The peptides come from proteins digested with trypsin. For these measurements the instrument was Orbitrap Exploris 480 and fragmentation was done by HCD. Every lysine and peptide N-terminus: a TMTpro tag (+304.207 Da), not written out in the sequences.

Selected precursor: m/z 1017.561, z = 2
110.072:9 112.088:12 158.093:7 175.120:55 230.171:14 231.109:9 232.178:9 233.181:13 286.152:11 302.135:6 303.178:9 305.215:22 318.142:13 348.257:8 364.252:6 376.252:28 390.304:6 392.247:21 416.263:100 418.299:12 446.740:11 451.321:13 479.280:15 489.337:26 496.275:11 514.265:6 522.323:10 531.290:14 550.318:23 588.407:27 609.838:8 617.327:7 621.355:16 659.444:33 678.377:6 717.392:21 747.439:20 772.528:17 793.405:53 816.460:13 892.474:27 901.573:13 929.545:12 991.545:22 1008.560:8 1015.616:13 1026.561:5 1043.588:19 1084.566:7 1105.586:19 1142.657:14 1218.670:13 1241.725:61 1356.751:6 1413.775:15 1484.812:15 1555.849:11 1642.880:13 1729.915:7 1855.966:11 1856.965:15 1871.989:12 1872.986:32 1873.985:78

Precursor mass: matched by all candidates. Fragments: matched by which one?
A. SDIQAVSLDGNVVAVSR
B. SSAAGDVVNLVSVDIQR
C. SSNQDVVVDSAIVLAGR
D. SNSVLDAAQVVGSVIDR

Best fit: B

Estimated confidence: good
Peak identities: {"416.263": "y3", "1241.725": "y11", "175.120": "y1", "793.405": "b6", "892.474": "b7", "550.318": "b3", "305.215": "tag ion", "991.545": "b8", "717.392": "y6", "392.247": "b1", "1105.586": "b9", "1043.588": "y9", "621.355": "b4", "479.280": "b2", "1413.775": "y13", "1484.812": "y14", "1142.657": "y10", "531.290": "y4", "816.460": "y7", "1642.880": "y16", "1218.670": "b10", "929.545": "y8", "112.088": "R-NH3 immonium", "286.152": "y2-NH3", "1555.849": "y15", "522.323": "a3", "303.178": "y2", "1008.560": "prec-H2O²⁺", "158.093": "y1-NH3", "364.252": "a1", "678.377": "b5", "1356.751": "y12", "514.265": "y4-NH3", "302.135": "int SVD", "1026.561": "y9-NH3"}